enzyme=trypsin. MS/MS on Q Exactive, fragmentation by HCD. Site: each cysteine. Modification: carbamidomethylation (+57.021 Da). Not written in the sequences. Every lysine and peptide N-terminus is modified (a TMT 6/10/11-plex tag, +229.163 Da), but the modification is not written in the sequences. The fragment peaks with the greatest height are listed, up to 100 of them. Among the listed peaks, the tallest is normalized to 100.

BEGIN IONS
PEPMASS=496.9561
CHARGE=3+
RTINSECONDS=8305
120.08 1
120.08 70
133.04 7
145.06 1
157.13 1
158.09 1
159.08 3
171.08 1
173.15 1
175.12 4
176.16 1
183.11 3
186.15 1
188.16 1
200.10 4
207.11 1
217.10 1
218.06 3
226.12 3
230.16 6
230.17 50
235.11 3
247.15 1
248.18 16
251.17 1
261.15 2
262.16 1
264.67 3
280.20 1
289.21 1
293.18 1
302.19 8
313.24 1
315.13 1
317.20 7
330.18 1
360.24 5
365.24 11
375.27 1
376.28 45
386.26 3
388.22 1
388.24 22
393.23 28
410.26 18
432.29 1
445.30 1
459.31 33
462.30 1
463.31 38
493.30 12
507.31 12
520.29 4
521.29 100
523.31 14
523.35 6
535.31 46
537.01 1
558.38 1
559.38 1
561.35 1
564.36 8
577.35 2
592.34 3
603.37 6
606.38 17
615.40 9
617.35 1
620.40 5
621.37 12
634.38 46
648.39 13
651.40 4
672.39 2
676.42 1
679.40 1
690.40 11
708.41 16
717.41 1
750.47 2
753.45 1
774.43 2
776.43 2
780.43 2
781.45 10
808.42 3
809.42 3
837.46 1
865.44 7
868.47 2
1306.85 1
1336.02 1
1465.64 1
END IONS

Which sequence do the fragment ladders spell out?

Precursor record: m/z 496.9561 | charge 3+ | neutral mass 1487.846 Da.

y ladder, read from the C-terminal end, beginning with water plus a proton (19.018):
y1 376.28: +357.26 = K(+229.16)
y2 463.31: +87.03 = S
y3 564.36: +101.05 = T
y4 621.37: +57.01 = G
y5 708.41: +87.04 = S
How far from the last y ion to MH+? 780.44 = a gap (residues unknown)

b ladder, read from the N-terminal end, beginning with a proton (1.007):
b1 393.23: +392.22 = Y with the terminal +229.16
b2 521.29: +128.06 = Q
b3 634.38: +113.09 = L/I
b4 781.45: +147.07 = F
b5 868.47: +87.02 = S

The match is YQIFSGTSK (calculated mass 1487.839 Da). Note that the steps do not separate L from I.

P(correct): 90%
Fragment matches: 120.08 immonium F; 145.06 internal-SG; 159.08 internal-GT; 207.11 internal-FS-CO; 217.10 internal-FS-H2O; 230.17 whole tag; 235.11 internal-FS; 302.19 y4-H2O++; 365.24 a1+; 376.28 y1+; 393.23 b1+; 445.30 y2-H2O+; 463.31 y2+; 493.30 a2+; 521.29 b2+; 564.36 y3+; 603.37 y4-H2O+; 606.38 a3+; 617.35 b3-NH3+; 621.37 y4+; 634.38 b3+; 690.40 y5-H2O+; 708.41 y5+; 753.45 a4+; 781.45 b4+; 837.46 y6-H2O+; 868.47 b5+